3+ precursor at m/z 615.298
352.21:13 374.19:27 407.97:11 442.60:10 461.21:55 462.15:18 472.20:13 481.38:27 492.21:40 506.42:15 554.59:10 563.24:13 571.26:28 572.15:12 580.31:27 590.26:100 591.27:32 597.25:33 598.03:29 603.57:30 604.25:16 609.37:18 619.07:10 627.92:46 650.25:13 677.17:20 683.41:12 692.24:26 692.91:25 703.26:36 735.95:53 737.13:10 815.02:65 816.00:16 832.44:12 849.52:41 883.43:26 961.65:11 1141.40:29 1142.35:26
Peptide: NTFEPFFEEIESNLK [firm]
Formula: C85H122N18O28 | Theoretical neutral mass: 1842.8676 Da | Share of listed intensity explained: 73% | Backbone bonds with an ion: 10 of 14 | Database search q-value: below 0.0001 | Observed mass: 1842.872 Da
Peak annotations: y5 at 590.26 | y13^2 at 815.02 | y4 at 461.21 | b12^2 at 735.95 | b10^2 at 627.92 | b14^2 at 849.52 | b4 at 492.21 | y6 at 703.26 | y5 13C at 591.27 | b9 at 1141.40 | b9^2 or b5-H2O at 571.26 | y3 at 374.19 | y8^2 at 481.38 | b9 13C at 1142.35 | b7 at 883.43 | b11^2 at 692.24 | y11^2 at 677.17 | y4 13C at 462.15 | precursor-H2O^3 at 609.37 | y6^2 at 352.21 | y8-H2O^2 at 472.20 | y7 at 832.44 | b11-H2O^2 at 683.41 | y9^2 at 554.59

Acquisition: Derived from Eubacterium limosum. Experimental condition: strain: ATCC 8486; genome: CP019962.1; material: cells; treatment: gamma-butyrobetaine as growth substrate; dose: 50 mM; medium: defined anaerobic low salt medium. The proteins were cleaved with trypsin. Acquisition was done on Orbitrap Fusion. MS2 resolution: low (0.5 m/z tolerance).